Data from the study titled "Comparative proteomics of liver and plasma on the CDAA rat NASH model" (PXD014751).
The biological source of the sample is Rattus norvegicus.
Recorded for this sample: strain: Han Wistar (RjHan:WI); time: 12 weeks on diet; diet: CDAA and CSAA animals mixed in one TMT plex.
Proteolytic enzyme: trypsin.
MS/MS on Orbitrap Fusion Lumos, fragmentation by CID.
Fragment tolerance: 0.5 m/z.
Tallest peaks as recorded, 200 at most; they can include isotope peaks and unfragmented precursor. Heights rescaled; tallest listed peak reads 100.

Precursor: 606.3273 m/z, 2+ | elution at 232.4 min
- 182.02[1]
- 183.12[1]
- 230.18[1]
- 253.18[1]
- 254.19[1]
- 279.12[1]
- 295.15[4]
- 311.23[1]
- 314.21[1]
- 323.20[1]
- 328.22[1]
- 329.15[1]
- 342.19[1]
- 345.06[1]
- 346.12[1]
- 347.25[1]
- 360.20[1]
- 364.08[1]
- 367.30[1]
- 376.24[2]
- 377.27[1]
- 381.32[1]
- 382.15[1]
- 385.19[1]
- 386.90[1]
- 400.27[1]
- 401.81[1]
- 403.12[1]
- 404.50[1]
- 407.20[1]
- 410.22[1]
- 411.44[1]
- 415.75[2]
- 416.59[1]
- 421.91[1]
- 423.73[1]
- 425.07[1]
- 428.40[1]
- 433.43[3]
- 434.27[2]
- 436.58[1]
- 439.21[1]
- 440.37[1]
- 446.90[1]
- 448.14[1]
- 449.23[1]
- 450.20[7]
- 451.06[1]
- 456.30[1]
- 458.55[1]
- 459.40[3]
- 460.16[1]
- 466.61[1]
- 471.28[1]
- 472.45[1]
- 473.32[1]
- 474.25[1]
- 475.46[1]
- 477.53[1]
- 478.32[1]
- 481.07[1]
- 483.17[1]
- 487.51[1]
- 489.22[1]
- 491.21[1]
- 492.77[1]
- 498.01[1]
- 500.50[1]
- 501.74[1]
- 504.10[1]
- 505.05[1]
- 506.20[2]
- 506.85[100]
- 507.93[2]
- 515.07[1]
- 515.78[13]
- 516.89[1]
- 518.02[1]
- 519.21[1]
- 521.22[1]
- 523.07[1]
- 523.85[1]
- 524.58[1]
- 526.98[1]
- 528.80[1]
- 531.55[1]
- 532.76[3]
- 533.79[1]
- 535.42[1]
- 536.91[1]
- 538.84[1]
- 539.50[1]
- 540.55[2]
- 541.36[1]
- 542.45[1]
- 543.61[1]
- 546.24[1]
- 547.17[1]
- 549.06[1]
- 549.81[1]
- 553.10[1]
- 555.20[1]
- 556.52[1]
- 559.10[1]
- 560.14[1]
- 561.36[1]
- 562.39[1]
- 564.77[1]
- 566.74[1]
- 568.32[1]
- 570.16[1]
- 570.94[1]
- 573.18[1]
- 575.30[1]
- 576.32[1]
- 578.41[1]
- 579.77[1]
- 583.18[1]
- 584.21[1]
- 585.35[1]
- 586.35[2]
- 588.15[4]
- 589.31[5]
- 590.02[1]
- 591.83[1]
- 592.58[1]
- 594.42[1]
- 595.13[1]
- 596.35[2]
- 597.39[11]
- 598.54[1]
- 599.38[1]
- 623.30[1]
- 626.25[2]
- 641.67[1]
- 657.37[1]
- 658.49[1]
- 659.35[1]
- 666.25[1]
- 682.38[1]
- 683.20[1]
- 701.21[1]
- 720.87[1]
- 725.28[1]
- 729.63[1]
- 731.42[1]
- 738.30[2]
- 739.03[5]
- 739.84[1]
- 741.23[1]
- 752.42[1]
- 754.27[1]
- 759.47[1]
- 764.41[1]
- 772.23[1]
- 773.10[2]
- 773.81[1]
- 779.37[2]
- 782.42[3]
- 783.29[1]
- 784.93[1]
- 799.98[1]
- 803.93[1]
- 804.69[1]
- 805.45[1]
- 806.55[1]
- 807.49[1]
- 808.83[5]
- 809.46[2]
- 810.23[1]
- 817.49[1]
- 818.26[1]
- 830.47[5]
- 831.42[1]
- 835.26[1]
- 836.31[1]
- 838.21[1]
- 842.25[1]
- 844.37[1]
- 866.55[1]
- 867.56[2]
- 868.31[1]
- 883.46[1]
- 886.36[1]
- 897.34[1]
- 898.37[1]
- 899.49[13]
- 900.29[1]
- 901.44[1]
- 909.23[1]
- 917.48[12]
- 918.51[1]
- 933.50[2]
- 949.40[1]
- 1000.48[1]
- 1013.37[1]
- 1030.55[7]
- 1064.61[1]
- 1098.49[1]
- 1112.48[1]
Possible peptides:
  [TMT6plex]-LQDPFSLY [99%]
Modified residues: a TMT 6/10/11-plex tag on the N-terminus
Formula: C55[13C]4H87N10[15N]O16
Share of listed intensity explained: 19%
Bond coverage: 4 of 7
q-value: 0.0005
Ions assigned:
- 295.15: y2
- 586.35: b3
- 597.39: prec-H2O^2
- 626.25: y5
- 830.47: b5
- 831.42: b5 M+1
- 899.49: b6-H2O
- 900.29: b6-H2O M+1
- 917.48: b6
- 918.51: b6 M+1
- 1030.55: b7